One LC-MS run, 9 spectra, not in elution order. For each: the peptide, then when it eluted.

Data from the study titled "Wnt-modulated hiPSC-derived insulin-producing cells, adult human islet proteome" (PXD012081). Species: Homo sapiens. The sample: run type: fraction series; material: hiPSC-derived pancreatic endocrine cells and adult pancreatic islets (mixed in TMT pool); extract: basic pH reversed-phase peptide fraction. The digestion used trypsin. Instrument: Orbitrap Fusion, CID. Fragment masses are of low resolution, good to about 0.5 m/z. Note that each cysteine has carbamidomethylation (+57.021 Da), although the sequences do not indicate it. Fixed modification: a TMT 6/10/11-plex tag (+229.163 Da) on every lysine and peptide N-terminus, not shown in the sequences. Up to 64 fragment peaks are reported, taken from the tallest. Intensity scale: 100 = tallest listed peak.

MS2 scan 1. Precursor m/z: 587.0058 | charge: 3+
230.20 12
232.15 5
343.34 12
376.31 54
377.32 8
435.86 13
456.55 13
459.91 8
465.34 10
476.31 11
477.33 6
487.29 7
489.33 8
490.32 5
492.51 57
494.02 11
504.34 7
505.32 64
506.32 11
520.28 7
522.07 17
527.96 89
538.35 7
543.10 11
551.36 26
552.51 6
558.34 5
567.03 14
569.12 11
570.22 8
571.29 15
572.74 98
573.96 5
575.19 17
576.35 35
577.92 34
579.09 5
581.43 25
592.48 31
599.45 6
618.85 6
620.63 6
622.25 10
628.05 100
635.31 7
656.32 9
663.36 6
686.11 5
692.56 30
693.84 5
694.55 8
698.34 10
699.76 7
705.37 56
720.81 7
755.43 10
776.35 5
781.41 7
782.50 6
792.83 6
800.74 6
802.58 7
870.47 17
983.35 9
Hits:
1) NALQVDLAEAEK, 99%
Marked peaks: 376.31 (y1+), 505.32 (y2+), 576.35 (y3+), 705.37 (y4+), 776.35 (y5+), 656.32 (b4+), 755.43 (b5+), 870.47 (b6+), 435.86 (b6++), 492.51 (b7++), 527.96 (b8++), 592.48 (b9++), 628.05 (b10++), 692.56 (b11++), 487.29 (y2-H2O+), 558.34 (y3-H2O+), 618.85 (b10-H2O++), 377.32 (y1+ iso1), 506.32 (y2+ iso1)
Recorded at 93.6 min

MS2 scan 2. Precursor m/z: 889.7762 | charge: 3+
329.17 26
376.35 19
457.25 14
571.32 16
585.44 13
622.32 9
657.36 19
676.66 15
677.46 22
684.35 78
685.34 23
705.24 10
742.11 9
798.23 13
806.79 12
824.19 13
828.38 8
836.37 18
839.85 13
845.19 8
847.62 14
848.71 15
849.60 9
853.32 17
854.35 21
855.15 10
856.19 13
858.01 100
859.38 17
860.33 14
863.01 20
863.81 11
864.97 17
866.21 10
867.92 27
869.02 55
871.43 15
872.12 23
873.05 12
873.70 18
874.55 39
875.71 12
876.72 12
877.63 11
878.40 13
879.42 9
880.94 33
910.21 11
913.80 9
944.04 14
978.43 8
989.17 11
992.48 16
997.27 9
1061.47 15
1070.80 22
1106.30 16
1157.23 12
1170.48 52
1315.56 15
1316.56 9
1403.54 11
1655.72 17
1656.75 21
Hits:
1) DLLLPESCTGPPQGQMEGAGAPGR, 99%
Marked peaks: 329.17 (y3+), 457.25 (y5+), 585.44 (y7+), 845.19 (y9+), 705.24 (y15++), 836.37 (y17++), 944.04 (y19++), 992.48 (y20++), 571.32 (b3+), 684.35 (b4+), 1315.56 (b10+), 1070.80 (b18++), 1106.30 (b19++), 1170.48 (b21++), 828.38 (y9-NH3+), 1061.47 (b18-H2O++), 685.34 (b4+ iso1), 1316.56 (b10+ iso1)
Recorded at 109.2 min

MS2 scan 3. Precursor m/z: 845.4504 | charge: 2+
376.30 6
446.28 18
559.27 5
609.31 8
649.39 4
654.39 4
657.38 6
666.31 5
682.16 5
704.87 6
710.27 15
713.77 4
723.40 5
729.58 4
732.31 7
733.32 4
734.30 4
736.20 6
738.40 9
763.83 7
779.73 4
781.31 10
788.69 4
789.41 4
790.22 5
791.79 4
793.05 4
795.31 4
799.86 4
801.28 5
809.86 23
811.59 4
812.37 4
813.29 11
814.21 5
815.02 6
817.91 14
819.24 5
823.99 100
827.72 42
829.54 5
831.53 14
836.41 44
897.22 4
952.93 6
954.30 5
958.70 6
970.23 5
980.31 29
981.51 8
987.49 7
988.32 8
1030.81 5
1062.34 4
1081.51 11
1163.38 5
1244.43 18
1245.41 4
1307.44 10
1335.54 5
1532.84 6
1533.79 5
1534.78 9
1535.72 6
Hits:
1) TDYTPFSCLK, 99%
Marked peaks: 376.30 (y1+), 649.39 (y3+), 736.20 (y4+), 980.31 (y6+), 1081.51 (y7+), 1244.43 (y8+), 446.28 (b2+), 609.31 (b3+), 710.27 (b4+), 954.30 (b6+), 789.41 (b5-H2O+), 682.16 (a4+), 836.41 (prec-H2O++), 981.51 (y6+ iso1), 1245.41 (y8+ iso1)
Recorded at 105.9 min

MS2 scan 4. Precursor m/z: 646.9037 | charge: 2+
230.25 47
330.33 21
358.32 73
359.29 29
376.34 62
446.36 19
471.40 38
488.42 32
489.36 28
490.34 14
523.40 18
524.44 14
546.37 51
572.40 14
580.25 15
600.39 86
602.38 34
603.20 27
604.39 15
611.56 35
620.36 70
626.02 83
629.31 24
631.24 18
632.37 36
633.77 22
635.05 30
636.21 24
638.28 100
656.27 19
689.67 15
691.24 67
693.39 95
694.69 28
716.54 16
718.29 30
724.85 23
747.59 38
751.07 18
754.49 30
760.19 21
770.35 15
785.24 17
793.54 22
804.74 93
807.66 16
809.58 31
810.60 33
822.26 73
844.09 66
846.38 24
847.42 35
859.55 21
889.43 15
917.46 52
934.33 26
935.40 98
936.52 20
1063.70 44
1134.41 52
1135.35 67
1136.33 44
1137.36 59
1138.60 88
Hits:
1) QLEFGLK, 99%
Marked peaks: 376.34 (y1+), 546.37 (y3+), 693.39 (y4+), 822.26 (y5+), 935.40 (y6+), 358.32 (b1+), 471.40 (b2+), 600.39 (b3+), 747.59 (b4+), 917.46 (b6+), 330.33 (a1+), 572.40 (a3+), 638.28 (prec-H2O++), 936.52 (y6+ iso1)
Recorded at 95.4 min

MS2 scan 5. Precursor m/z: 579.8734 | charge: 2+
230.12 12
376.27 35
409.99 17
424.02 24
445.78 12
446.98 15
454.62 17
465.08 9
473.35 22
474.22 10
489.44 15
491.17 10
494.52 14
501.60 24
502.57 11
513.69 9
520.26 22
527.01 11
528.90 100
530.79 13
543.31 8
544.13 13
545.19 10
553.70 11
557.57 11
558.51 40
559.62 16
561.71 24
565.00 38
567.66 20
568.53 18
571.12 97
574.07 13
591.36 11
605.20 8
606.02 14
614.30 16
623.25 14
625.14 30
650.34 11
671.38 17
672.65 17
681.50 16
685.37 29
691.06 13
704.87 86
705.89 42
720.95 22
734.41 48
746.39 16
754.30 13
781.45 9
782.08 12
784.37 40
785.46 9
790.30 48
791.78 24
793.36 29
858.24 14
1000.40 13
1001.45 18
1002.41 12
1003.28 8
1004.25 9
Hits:
1) ASLLAVLSR, 95%
Marked peaks: 614.30 (b4+), 685.37 (b5+), 784.37 (b6+), 473.35 (a3+), 571.12 (prec-H2O++), 785.46 (b6+ iso1)
Recorded at 129.5 min

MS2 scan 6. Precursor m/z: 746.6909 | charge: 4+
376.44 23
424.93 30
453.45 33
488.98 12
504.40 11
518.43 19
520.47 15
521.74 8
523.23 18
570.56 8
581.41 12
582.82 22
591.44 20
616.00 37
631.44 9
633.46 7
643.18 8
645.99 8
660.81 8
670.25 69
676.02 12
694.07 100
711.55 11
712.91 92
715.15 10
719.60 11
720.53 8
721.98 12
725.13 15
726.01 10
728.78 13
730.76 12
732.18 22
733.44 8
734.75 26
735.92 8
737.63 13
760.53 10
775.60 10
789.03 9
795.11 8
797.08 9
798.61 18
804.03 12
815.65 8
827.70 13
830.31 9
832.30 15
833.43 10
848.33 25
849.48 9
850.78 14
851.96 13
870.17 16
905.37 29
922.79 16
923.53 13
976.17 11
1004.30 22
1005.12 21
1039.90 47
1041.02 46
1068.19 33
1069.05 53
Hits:
1) SKKYPLLLDVYAGPCSQK, 99%
Marked peaks: 504.40 (y2+), 591.44 (y3+), 848.33 (y5+), 424.93 (y5++), 905.37 (y6+), 453.45 (y6++), 488.98 (y7++), 616.00 (b10+++), 670.25 (b11+++), 1039.90 (b12++), 694.07 (b12+++), 1069.05 (b13++), 712.91 (b13+++), 376.44 (y1+ or y4++), 849.48 (y5+ iso1)
Recorded at 131.8 min

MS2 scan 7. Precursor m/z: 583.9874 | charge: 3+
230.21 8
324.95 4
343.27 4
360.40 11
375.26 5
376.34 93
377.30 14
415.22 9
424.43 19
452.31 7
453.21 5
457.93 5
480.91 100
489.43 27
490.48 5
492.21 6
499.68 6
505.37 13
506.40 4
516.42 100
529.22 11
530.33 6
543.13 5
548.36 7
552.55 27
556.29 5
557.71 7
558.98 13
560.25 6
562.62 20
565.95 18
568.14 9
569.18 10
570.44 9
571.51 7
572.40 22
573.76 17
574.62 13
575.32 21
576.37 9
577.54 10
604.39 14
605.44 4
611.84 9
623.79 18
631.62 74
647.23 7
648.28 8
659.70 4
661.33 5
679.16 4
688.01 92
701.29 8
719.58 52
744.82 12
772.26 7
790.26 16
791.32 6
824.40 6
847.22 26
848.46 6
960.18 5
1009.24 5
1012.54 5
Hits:
1) AM(ox)EAAQLADDLK, 99%
Marked peaks: 376.34 (y1+), 489.43 (y2+), 604.39 (y3+), 719.58 (y4+), 790.26 (y5+), 452.31 (y6++), 577.54 (b3+), 648.28 (b4+), 424.43 (b6++), 480.91 (b7++), 573.76 (b9++), 631.62 (b10++), 688.01 (b11++), 415.22 (b6-H2O++), 360.40 (y4++ or b5++), 516.42 (y7++ or b8++), 377.30 (y1+ iso1), 490.48 (y2+ iso1), 605.44 (y3+ iso1), 791.32 (y5+ iso1)
Recorded at 90.0 min

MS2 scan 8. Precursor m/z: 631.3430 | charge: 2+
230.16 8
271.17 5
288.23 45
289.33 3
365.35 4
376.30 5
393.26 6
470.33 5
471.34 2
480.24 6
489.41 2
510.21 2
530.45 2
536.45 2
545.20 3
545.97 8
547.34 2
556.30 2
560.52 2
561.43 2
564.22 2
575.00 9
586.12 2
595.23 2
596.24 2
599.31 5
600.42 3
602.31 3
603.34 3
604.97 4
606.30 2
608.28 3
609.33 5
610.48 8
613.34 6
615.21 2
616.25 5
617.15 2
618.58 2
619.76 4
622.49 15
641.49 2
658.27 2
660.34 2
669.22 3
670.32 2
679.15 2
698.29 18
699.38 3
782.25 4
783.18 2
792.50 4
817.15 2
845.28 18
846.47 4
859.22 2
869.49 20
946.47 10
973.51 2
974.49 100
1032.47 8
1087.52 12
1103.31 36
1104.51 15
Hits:
1) YSFAFELR, 98%
Marked peaks: 288.23 (y2+), 564.22 (y4+), 869.49 (y7+), 393.26 (b1+), 480.24 (b2+), 698.29 (b4+), 845.28 (b5+), 974.49 (b6+), 1087.52 (b7+), 271.17 (y2-NH3+), 547.34 (y4-NH3+), 609.33 (b3-H2O+), 599.31 (a3+), 946.47 (a6+), 622.49 (prec-H2O++), 699.38 (b4+ iso1), 846.47 (b5+ iso1)
Recorded at 116.2 min

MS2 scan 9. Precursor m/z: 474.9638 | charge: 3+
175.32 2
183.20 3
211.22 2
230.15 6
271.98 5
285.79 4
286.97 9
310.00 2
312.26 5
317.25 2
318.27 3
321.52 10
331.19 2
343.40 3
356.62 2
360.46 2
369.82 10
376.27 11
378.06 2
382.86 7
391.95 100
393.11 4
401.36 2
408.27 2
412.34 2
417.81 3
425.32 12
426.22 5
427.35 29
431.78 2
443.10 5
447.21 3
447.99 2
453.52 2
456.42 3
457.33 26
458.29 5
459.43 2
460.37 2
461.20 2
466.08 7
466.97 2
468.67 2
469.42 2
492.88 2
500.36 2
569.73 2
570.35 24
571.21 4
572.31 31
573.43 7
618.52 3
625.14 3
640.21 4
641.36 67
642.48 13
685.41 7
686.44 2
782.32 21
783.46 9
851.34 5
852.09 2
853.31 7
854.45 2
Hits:
1) NLIAPIFLHR, 99%
Marked peaks: 312.26 (y2+), 425.32 (y3+), 572.31 (y4+), 286.97 (y4++), 685.41 (y5+), 343.40 (y5++), 782.32 (y6+), 391.95 (y6++), 427.35 (y7++), 457.33 (b2+), 570.35 (b3+), 641.36 (b4+), 321.52 (b4++), 369.82 (b5++), 458.29 (b2+ iso1), 571.21 (b3+ iso1), 573.43 (y4+ iso1), 642.48 (b4+ iso1), 686.44 (y5+ iso1), 783.46 (y6+ iso1)
Recorded at 126.5 min